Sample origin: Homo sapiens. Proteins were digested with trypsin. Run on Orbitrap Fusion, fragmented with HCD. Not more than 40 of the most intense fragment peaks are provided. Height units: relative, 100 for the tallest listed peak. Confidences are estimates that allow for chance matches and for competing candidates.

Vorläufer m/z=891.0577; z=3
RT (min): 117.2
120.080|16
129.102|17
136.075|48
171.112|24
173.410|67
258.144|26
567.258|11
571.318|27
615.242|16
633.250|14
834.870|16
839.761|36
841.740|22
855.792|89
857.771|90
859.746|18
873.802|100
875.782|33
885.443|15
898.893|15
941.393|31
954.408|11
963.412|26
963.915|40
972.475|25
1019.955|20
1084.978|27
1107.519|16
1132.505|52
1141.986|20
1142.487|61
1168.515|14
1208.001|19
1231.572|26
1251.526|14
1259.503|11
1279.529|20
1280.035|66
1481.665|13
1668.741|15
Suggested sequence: IGSMDELEEGESYVC[+57.0215]SSDNFFKK (very high)
Mass error: +1.8 ppm | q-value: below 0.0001 | Protein: Neuronal migration protein doublecortin (DCX, O43602) | Protein's organism: Homo sapiens | Neutral mass: 2670.151 Da | Residues the ladder does not order: D5-E6, E9-E11, S12-Y13, S17-K23
Peak annotations:
ion	m/z
immonium F	120.080
y(1)-H2O	129.102
immonium Y	136.075
b(2)	171.112
b(3)	258.144
b(6)-H2O	615.242
b(6)	633.250
y(7)	885.443
y(15)++	898.893
y(16)-H2O++	954.408
y(16)++	963.412
y(16)++ isotope	963.915
y(8)	972.475
y(17)++	1019.955
y(9)	1132.505
y(19)++	1141.986
y(10)	1231.572
b(12)-H2O	1259.503
y(22)++	1279.529
y(12)	1481.665